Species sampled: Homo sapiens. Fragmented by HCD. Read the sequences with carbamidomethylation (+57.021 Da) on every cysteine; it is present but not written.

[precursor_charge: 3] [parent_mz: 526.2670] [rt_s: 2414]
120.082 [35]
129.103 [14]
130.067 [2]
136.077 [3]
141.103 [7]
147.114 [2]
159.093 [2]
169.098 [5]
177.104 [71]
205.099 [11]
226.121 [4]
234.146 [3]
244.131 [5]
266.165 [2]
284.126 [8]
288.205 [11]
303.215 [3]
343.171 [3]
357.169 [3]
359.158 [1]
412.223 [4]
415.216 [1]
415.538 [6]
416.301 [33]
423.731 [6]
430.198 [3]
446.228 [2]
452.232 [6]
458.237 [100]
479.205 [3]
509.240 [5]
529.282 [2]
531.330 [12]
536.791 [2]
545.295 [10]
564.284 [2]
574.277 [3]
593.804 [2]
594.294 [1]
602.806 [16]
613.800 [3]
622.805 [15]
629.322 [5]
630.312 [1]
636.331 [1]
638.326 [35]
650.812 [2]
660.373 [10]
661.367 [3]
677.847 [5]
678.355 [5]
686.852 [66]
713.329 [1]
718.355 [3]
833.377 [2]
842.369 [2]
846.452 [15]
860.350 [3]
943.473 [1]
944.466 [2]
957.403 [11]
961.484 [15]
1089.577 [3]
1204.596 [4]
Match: GFPADKDWEDIRK (high)
Chemical formula: C71H105N19O22
Calculated monoisotopic mass: 1575.7682 Da
Mass error: +7.0 ppm
Explained intensity: 83%
From protein: Cyclin-dependent kinase 19 (CDK19, Q9BWU1)
Residues: 260-272
Annotated peaks:
120.082 Imm-F
129.103 y(1)-H2O
141.103 internal PA-CO
147.114 y(1)
159.093 Imm-W
169.098 internal PA
177.104 a(2)
205.099 b(2)
244.131 internal DK
266.165 y(4)²⁺
284.126 internal PAD
303.215 y(2)
357.169 b(7)-H2O²⁺
359.158 internal DKD
412.223 internal PADK
415.216 y(6)-NH3²⁺
416.301 y(3)
423.731 y(6)²⁺
430.198 internal ADKD
458.237 y(11)³⁺
531.330 y(4)
545.295 y(8)²⁺
593.804 y(9)-H2O²⁺
594.294 y(9)-NH3²⁺
602.806 y(9)²⁺
629.322 y(10)-H2O²⁺
638.326 y(10)²⁺
660.373 y(5)
677.847 y(11)-H2O²⁺
686.852 y(11)²⁺
713.329 b(7)-H2O
846.452 y(6)
943.473 y(7)-H2O
944.466 y(7)-NH3
961.484 y(7)
1089.577 y(8)
1204.596 y(9)